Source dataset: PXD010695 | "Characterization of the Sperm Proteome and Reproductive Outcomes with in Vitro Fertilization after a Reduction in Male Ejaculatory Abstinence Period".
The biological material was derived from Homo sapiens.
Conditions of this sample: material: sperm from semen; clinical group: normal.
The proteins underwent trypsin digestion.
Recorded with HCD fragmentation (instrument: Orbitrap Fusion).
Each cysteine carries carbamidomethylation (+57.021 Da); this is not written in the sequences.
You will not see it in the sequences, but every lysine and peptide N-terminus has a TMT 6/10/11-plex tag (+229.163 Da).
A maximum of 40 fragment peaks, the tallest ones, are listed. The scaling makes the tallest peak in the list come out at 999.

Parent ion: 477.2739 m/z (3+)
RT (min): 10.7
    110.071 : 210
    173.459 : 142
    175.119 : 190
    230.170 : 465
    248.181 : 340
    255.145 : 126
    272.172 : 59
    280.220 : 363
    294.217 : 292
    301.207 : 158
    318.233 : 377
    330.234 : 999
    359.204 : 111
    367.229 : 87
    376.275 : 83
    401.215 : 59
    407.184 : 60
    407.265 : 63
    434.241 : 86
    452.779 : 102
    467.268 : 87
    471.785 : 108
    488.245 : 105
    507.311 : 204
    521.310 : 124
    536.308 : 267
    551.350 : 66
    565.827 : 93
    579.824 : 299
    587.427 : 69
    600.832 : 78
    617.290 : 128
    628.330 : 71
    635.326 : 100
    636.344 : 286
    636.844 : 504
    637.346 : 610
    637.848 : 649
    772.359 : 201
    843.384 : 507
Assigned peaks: 175.119 is y1; 230.170 is tag ion; 255.145 is y2-NH3; 272.172 is y2; 294.217 is b1²⁺; 359.204 is y3; 407.265 is b3²⁺; 471.785 is b4²⁺; 488.245 is y4; 536.308 is b5²⁺; 579.824 is b6²⁺; 587.427 is b1; 617.290 is y5; 843.384 is y7
Leading candidate: KPEEESPR
Estimated confidence: very strong
Runners-up: none found
Chemical formula: C56[13C]8H106N14[15N]2O20; Precursor error: +1.4 ppm; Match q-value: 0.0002; Taxon: Homo sapiens